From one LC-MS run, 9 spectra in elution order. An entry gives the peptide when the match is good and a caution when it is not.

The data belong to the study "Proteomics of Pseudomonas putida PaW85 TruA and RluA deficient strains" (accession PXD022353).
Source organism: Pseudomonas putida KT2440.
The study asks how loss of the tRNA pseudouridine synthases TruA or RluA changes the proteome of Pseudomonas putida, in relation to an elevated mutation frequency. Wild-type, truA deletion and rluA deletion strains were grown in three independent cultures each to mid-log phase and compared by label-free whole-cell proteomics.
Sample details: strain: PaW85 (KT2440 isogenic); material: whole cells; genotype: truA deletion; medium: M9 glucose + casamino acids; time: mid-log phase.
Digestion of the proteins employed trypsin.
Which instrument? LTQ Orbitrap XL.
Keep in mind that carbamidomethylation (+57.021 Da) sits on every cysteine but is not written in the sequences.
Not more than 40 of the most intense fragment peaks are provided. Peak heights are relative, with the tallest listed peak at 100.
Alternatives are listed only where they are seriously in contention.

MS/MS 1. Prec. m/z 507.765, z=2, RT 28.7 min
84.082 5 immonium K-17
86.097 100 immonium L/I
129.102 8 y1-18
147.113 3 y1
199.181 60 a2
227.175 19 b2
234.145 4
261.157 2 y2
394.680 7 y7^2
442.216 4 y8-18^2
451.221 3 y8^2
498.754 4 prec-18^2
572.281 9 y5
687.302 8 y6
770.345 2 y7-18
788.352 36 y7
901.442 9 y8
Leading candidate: ILTDSSHNK, 99%

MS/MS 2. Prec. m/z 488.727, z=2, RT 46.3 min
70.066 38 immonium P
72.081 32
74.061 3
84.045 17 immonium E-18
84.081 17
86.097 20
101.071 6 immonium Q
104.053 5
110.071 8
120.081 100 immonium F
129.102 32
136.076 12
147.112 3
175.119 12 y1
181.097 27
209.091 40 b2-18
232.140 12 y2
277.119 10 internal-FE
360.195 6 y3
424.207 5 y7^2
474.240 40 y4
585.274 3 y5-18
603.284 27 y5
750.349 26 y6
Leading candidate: EPFENQGR, 99%

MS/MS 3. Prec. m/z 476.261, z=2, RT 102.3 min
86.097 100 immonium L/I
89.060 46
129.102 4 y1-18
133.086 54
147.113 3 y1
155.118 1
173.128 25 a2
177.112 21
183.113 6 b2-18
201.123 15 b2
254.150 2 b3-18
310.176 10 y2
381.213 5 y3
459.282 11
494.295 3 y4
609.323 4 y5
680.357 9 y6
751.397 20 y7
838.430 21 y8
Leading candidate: LSAADLAYK, 99%

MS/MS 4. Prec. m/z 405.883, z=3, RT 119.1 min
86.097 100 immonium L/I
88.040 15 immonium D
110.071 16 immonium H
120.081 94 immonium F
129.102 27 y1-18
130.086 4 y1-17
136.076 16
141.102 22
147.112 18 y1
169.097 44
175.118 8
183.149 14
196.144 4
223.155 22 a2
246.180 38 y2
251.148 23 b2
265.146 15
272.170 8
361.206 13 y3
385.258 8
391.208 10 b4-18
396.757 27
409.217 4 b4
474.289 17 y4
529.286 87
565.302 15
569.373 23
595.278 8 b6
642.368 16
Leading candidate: HIASADFLDVK, 99%

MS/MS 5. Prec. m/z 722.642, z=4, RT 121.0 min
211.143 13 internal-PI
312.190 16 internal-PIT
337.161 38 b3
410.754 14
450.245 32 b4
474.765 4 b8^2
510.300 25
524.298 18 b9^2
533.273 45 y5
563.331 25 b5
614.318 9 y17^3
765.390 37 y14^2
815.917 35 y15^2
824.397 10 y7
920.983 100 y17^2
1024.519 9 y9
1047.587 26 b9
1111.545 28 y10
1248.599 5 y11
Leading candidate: AQHILKEQVPITPIAHSTVYQPMSAK, 90%

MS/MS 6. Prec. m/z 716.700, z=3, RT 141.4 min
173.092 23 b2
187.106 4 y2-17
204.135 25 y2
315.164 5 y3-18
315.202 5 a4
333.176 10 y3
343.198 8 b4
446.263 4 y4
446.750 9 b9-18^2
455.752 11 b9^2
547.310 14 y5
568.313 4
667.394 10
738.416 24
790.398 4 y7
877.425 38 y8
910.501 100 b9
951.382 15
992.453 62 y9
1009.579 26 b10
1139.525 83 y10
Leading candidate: ATGIKPVQDVFDSNETLEGK, 99%

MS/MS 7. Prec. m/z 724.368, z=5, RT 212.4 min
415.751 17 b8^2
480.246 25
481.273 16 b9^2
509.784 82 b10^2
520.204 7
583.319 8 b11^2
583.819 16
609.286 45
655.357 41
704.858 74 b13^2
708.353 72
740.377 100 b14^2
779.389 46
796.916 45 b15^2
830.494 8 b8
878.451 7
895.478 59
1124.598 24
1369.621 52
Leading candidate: HRPVGLGIMGFQDALYLQHIAYGSDAAVEFADR, 90%

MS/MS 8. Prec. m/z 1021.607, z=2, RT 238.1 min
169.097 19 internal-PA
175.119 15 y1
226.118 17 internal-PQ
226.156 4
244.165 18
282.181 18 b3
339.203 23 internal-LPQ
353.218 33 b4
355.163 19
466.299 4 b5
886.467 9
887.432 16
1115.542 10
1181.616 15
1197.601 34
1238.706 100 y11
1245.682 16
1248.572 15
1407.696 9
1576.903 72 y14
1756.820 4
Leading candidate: AIPALPQIPVSLPSQLLER, 90%

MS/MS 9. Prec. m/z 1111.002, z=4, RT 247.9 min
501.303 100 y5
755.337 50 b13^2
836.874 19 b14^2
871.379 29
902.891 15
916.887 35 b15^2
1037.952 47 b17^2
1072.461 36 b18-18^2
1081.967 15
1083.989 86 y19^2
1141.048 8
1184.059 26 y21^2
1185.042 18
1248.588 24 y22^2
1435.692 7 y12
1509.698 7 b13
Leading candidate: [Gln->pyro-Glu]-QAFEEAIHTHAYQYCIESLGMDEGEIFNMYHEIPSVAK, 60%